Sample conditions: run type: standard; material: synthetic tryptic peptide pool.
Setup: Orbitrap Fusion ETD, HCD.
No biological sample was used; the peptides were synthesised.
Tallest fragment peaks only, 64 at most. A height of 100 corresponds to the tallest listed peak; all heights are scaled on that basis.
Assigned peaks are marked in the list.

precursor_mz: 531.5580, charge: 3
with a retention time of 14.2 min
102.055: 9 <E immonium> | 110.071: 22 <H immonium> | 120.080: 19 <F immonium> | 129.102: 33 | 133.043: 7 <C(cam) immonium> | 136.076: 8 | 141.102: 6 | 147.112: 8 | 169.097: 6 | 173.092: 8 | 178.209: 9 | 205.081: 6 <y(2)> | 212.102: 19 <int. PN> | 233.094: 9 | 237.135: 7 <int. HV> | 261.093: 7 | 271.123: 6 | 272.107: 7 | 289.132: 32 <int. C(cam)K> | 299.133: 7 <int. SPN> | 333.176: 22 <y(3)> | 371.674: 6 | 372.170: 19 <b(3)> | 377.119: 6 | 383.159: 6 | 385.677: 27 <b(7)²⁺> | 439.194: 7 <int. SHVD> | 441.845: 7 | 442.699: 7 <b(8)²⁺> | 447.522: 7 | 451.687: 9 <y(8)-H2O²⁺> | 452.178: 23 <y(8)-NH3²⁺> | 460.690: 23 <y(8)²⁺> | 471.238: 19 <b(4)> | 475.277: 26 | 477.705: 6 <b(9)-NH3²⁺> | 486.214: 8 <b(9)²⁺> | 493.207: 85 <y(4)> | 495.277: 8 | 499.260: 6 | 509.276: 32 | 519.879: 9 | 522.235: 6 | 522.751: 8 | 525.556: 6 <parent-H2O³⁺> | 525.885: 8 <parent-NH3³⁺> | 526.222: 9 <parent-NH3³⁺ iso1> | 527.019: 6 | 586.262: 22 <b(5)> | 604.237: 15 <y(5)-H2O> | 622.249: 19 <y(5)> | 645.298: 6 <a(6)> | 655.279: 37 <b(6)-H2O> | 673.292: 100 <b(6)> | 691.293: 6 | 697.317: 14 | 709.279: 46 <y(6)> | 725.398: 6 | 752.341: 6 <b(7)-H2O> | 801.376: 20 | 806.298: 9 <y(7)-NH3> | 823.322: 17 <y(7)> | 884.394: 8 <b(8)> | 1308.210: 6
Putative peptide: FSHVDSPNSEC(cam)KGE
P(correct): 99%
Also possible: none in contention
Formula: C65H97N19O26S; Cleavages seen: 10 of 13; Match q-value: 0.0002; Neutral mass: 1591.652 Da; Residues whose order the peaks leave open: F1-H3, G13-E14